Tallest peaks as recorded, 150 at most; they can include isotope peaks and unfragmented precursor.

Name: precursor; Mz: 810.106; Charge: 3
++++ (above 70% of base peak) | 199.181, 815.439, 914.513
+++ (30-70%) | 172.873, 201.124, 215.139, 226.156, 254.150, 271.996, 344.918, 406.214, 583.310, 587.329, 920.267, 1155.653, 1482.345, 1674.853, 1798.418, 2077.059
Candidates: unidentified

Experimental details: The sample derives from Pleuromamma xiphias. Experimental condition: material: whole body (single copepod); setting: open ocean, subtropical Atlantic, plankton tow. Digest: trypsin. Instrument: Q Exactive; fragmentation: HCD.